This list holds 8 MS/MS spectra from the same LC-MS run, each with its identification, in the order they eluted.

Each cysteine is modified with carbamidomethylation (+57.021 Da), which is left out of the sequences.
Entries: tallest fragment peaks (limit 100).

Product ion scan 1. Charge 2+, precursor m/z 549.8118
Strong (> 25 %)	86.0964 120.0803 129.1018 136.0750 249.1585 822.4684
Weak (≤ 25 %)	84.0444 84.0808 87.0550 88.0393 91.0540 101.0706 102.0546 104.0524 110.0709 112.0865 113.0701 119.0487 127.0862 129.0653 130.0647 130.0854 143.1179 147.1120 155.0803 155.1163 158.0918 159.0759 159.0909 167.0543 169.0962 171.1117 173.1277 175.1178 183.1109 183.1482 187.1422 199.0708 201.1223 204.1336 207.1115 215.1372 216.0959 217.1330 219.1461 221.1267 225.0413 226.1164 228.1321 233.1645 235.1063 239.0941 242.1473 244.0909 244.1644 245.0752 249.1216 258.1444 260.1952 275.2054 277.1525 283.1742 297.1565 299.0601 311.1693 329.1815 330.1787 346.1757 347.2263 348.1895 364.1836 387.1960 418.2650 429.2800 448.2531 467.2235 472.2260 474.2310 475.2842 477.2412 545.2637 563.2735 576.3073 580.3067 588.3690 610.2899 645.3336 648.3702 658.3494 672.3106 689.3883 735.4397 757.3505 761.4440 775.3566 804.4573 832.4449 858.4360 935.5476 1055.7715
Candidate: YLSFIGASIK
ID confidence: firm, 99%
Alternatives: n/a
Mods: none
Precursor mass error: -2.8 ppm
Matched intensity: 73%
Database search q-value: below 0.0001
Organism: Mytilus edulis
Fragment annotation: [(84.0808, "immonium K-NH3"), (86.0964, "immonium L/I"), (101.0706, "int(GA-CO)"), (120.0803, "immonium F"), (129.0653, "int(GA)"), (129.1018, "y1-H2O"), (130.0854, "y1-NH3"), (136.0750, "immonium Y"), (143.1179, "int(IG-CO)"), (147.1120, "y1"), (159.0759, "int(AS)"), (171.1117, "int(IG)"), (173.1277, "int(LS-CO)"), (183.1109, "int(LS-H2O)"), (201.1223, "int(LS)"), (207.1115, "int(SF-CO)"), (216.0959, "int(GAS)"), (235.1063, "int(SF)"), (242.1473, "int(IGA)"), (249.1585, "a2"), (260.1952, "y2"), (277.1525, "b2"), (329.1815, "int(IGAS)"), (330.1787, "int(LSF-H2O)"), (346.1757, "b3-H2O"), (347.2263, "y3"), (348.1895, "int(LSF)"), (364.1836, "b3"), (418.2650, "y4"), (475.2842, "y5"), (588.3690, "y6"), (735.4397, "y7"), (804.4573, "y8-H2O"), (822.4684, "y8"), (935.5476, "y9")]

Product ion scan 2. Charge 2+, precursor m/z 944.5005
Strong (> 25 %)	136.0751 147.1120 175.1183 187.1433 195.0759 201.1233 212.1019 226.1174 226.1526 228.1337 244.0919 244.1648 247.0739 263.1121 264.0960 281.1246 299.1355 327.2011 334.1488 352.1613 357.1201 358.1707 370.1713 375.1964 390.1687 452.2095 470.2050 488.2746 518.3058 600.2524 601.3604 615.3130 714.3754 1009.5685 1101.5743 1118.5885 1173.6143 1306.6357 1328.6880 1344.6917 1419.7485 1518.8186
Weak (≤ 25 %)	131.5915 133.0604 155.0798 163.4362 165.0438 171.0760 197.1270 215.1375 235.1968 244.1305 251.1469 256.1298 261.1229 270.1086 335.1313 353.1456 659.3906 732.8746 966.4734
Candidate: NPSAVSTLNQFQLLNNK
ID confidence: firm, 99%
Alternatives: n/a
Mods: none
Precursor mass error: +0.8 ppm
Matched intensity: 47%
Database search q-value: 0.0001
Fragment annotation: [(147.1120, "y1"), (187.1433, "int(TL-CO)"), (195.0759, "b2-NH3"), (197.1270, "int(TL-H2O)"), (212.1019, "b2"), (215.1375, "int(TL)"), (228.1337, "int(LN)"), (244.1305, "y2-NH3"), (256.1298, "int(PSA)"), (281.1246, "b3-H2O"), (299.1355, "b3"), (352.1613, "b4-H2O"), (353.1456, "b4-NH3"), (358.1707, "y3-NH3"), (370.1713, "b4"), (375.1964, "y3"), (452.2095, "b5-NH3"), (488.2746, "y4"), (601.3604, "y5"), (1118.5885, "y9"), (1419.7485, "y12"), (1518.8186, "y13")]

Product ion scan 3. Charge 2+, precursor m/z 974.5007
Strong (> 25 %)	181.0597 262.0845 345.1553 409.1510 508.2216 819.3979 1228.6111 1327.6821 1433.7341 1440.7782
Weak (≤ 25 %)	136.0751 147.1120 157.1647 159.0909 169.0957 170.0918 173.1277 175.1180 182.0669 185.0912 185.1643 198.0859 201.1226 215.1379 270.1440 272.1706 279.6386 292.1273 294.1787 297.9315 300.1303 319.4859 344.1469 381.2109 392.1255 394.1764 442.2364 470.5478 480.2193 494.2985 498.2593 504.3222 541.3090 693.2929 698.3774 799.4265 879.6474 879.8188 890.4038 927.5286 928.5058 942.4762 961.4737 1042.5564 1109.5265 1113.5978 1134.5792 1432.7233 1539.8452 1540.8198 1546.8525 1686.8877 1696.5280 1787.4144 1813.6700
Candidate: NM(ox)FVLVDADKTGFISFK
ID confidence: firm, 99%
Alternatives: n/a
Mods: oxidation on M2
Precursor mass error: +2.9 ppm
Matched intensity: 59%
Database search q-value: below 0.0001
Organism: Mytilus edulis
Fragment annotation: [(147.1120, "y1"), (173.1277, "int(IS-CO)"), (198.0859, "b2-CH4SO"), (201.1226, "int(IS)"), (262.0845, "b2"), (294.1787, "y2"), (345.1553, "b3-CH4SO"), (381.2109, "y3"), (392.1255, "b3-NH3"), (394.1764, "int(M(ox)FV)"), (409.1510, "b3"), (494.2985, "y4"), (508.2216, "b4"), (698.3774, "y6"), (799.4265, "y7"), (819.3979, "b15-NH3 2+"), (927.5286, "y8"), (1042.5564, "y9"), (1113.5978, "y10"), (1228.6111, "y11"), (1327.6821, "y12"), (1440.7782, "y13"), (1539.8452, "y14"), (1686.8877, "y15")]

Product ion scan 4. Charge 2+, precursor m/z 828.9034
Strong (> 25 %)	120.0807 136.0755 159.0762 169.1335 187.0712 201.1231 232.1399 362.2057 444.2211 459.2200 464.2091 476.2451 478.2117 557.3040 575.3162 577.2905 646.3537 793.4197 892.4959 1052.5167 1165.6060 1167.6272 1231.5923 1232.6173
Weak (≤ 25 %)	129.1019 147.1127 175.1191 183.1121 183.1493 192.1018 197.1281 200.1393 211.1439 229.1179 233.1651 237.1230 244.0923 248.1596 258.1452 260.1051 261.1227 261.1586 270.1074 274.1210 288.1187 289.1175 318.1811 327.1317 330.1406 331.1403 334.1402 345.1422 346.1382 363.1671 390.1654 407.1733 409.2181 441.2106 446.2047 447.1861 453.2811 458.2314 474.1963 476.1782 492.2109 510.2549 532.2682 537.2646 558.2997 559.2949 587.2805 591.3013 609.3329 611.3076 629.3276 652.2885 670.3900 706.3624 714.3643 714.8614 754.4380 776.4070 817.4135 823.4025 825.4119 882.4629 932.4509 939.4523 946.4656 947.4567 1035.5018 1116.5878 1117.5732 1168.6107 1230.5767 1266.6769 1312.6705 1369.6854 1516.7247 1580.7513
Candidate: TGEGFLCVFAVNNTK
ID confidence: firm, 99%
Alternatives: n/a
Mods: only the fixed ones
Precursor mass error: -3.3 ppm
Matched intensity: 53%
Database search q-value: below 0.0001
Fragment annotation: [(120.0807, "immonium F"), (129.1019, "y1-H2O"), (147.1127, "y1"), (159.0762, "b2"), (187.0712, "int(GE)"), (233.1651, "int(FL-CO)"), (244.0923, "int(GEG)"), (248.1596, "y2"), (260.1051, "int(CV)"), (261.1586, "int(FL)"), (270.1074, "b3-H2O"), (274.1210, "int(LC)"), (288.1187, "b3"), (318.1811, "int(GFL)"), (327.1317, "b4-H2O"), (330.1406, "int(NNT)"), (334.1402, "int(EGF)"), (345.1422, "b4"), (362.2057, "y3"), (407.1733, "int(CVF)"), (458.2314, "y4-H2O"), (459.2200, "y4-NH3"), (474.1963, "b5-H2O"), (476.2451, "y4"), (478.2117, "int(GFLC)"), (492.2109, "b5"), (557.3040, "y5-H2O"), (575.3162, "y5"), (587.2805, "b6-H2O"), (629.3276, "y6-NH3"), (646.3537, "y6"), (776.4070, "y7-NH3"), (793.4197, "y7"), (892.4959, "y8"), (1035.5018, "y9-NH3"), (1052.5167, "y9"), (1165.6060, "y10"), (1312.6705, "y11"), (1369.6854, "y12")]

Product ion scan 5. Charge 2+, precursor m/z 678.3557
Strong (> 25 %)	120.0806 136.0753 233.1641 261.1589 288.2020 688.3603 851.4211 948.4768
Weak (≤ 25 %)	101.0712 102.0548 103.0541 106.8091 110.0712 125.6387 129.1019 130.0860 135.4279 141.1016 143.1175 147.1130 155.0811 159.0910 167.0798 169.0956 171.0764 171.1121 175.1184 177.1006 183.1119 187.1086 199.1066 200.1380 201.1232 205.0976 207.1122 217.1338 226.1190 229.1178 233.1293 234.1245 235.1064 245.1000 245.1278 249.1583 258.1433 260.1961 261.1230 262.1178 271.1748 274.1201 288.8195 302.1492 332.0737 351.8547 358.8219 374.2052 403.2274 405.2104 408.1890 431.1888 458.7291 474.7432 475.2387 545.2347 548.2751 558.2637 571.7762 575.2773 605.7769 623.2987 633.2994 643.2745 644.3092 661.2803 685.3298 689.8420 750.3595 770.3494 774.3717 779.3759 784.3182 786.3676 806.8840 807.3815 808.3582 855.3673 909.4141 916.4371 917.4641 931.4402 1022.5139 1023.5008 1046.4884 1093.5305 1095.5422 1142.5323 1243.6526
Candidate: LFFPYIGDDIR
ID confidence: firm, 99%
Alternatives: n/a
Mods: none
Precursor mass error: +3.5 ppm
Matched intensity: 74%
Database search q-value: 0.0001
Organism: Mytilus edulis
Fragment annotation: [(120.0806, "immonium F"), (136.0753, "immonium Y"), (143.1175, "int(IG-CO)"), (171.1121, "int(IG)"), (175.1184, "y1"), (201.1232, "int(DI-CO)"), (217.1338, "int(FP-CO)"), (229.1178, "int(DI)"), (233.1293, "int(PY-CO)"), (233.1641, "a2"), (245.1278, "int(FP)"), (261.1230, "int(PY)"), (261.1589, "b2"), (271.1748, "y2-NH3"), (288.2020, "y2"), (374.2052, "int(PYI)"), (403.2274, "y3"), (408.1890, "int(FPY)"), (474.7432, "y8 2+"), (548.2751, "y9 2+"), (575.2773, "y5"), (661.2803, "int(PYIGDD)"), (688.3603, "y6"), (851.4211, "y7"), (931.4402, "y8-NH3"), (948.4768, "y8"), (1095.5422, "y9")]

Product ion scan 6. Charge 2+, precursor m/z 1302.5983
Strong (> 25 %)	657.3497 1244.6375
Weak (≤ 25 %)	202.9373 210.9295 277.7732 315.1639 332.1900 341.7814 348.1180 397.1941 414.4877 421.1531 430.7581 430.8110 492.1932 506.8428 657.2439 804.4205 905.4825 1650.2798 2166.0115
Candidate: CIM(ox)AEFNYDSLPLETFPIDQGK
ID confidence: good, 90%
Alternatives: n/a
Mods: oxidation on M3
Precursor mass error: -4.0 ppm
Matched intensity: 68%
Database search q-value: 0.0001
Organism: Mytilus edulis
Fragment annotation: [(315.1639, "y3-NH3"), (332.1900, "y3"), (348.1180, "int(M(ox)AE)"), (421.1531, "b3"), (492.1932, "b4"), (657.3497, "y6"), (804.4205, "y7"), (1244.6375, "y11"), (2166.0115, "y19-H2O")]

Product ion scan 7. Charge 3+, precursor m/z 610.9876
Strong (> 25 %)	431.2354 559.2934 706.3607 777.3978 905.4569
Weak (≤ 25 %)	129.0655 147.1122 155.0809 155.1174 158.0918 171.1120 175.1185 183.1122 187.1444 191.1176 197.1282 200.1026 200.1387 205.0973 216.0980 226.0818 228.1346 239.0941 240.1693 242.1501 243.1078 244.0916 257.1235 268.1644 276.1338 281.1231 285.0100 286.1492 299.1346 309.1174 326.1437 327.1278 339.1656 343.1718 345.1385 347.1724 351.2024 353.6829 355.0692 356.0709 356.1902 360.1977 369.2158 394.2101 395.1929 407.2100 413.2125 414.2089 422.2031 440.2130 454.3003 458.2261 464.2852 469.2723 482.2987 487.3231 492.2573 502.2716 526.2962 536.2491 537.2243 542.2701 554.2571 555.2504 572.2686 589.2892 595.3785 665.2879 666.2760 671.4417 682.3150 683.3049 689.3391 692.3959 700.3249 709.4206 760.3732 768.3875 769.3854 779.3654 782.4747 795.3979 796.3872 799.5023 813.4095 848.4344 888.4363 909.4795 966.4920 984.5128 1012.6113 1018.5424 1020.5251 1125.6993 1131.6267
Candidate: ENTLNQLIGAAFGAAGQR
ID confidence: firm, 99%
Alternatives: n/a
Mods: none
Precursor mass error: +1.4 ppm
Matched intensity: 75%
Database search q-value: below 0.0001
Organism: Mytilus edulis
Fragment annotation: [(129.0655, "int(GA)"), (158.0918, "y1-NH3"), (171.1120, "int(IG)"), (175.1185, "y1"), (200.1026, "int(GAA)"), (200.1387, "int(LN-CO)"), (205.0973, "int(FG)"), (216.0980, "a2"), (226.0818, "b2-H2O"), (228.1346, "int(LN)"), (242.1501, "int(QL)"), (243.1078, "int(NQ)"), (244.0916, "b2"), (257.1235, "int(AGQ)"), (276.1338, "int(AFG)"), (286.1492, "y2-NH3"), (327.1278, "b3-H2O"), (343.1718, "y3-NH3"), (345.1385, "b3"), (347.1724, "int(GAAF)"), (353.6829, "y7 2+"), (356.1902, "int(LNQ)"), (360.1977, "y3"), (414.2089, "y4-NH3"), (431.2354, "y4"), (440.2130, "b4-H2O"), (458.2261, "b4"), (469.2723, "int(LNQL)"), (502.2716, "y5"), (542.2701, "y6-NH3"), (554.2571, "b5-H2O"), (559.2934, "y6"), (572.2686, "b5"), (682.3150, "b6-H2O"), (689.3391, "y7-NH3"), (700.3249, "b6"), (706.3607, "y7"), (760.3732, "y8-NH3"), (777.3978, "y8"), (795.3979, "b7-H2O"), (796.3872, "b7-NH3"), (813.4095, "b7"), (848.4344, "y9"), (888.4363, "y10-NH3"), (905.4569, "y10"), (966.4920, "b9-NH3"), (1018.5424, "y11"), (1131.6267, "y12")]

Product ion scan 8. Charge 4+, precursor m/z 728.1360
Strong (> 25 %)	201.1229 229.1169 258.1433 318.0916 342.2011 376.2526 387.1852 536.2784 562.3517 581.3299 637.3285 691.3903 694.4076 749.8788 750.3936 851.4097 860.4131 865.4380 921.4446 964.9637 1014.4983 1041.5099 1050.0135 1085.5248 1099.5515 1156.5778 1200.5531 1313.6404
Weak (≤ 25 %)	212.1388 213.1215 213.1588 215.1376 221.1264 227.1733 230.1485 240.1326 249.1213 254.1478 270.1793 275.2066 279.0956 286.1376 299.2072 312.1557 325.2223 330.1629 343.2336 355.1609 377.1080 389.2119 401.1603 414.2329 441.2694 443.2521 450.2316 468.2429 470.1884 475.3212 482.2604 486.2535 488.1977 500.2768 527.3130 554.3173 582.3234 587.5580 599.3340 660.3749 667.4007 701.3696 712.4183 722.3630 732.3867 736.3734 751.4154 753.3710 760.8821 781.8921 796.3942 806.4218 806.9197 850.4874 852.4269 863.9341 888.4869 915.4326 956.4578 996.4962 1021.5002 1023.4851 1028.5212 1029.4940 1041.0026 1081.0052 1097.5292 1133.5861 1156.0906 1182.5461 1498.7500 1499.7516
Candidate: VGTLDILVGLSDDLGKLDAYCESVTKK
ID confidence: firm, 99%
Alternatives: n/a
Mods: only the fixed ones
Precursor mass error: +1.6 ppm
Matched intensity: 63%
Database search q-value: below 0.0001
Organism: Mytilus edulis
Fragment annotation: [(201.1229, "int(LS)"), (213.1588, "int(LV)"), (215.1376, "int(TL)"), (227.1733, "int(IL)"), (229.1169, "int(LD)"), (230.1485, "a3"), (240.1326, "b3-H2O"), (258.1433, "b3"), (270.1793, "int(LVG)"), (275.2066, "y2"), (286.1376, "int(DLG)"), (299.2072, "int(LGK)"), (312.1557, "int(TLD-H2O)"), (318.0916, "int(SDD)"), (330.1629, "int(TLD)"), (342.2011, "int(LDI)"), (376.2526, "y3"), (377.1080, "int(CES)"), (387.1852, "int(GTLD)"), (414.2329, "int(DLGK)"), (441.2694, "int(DILV)"), (468.2429, "b5-H2O"), (475.3212, "y4"), (486.2535, "b5"), (562.3517, "y5"), (581.3299, "b6-H2O"), (599.3340, "b6"), (691.3903, "y6"), (694.4076, "b7-H2O"), (712.4183, "b7"), (749.8788, "y13 2+"), (806.4218, "y14 2+"), (863.9341, "y15 2+"), (921.4446, "y16 2+"), (956.4578, "y17-NH3 2+"), (964.9637, "y17 2+"), (1014.4983, "y8"), (1021.5002, "y18 2+"), (1041.0026, "y19-H2O 2+"), (1041.5099, "y19-NH3 2+"), (1050.0135, "y19 2+"), (1085.5248, "y9"), (1099.5515, "y20 2+"), (1156.0906, "y21 2+"), (1182.5461, "y10-H2O"), (1200.5531, "y10"), (1313.6404, "y11"), (1498.7500, "y13"), (1499.7516, "y13 isotope")]

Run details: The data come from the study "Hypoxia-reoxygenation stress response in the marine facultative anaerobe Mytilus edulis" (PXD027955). The sample analysed here came from Mytilus edulis. The sample: material: digestive gland mitochondria; extract: phosphoprotein enrichment; treatment: hypoxia-reoxygenation (10 min anoxia, 15 min reoxygenation). The enzyme used for digestion was trypsin. Analysis was carried out on Q Exactive.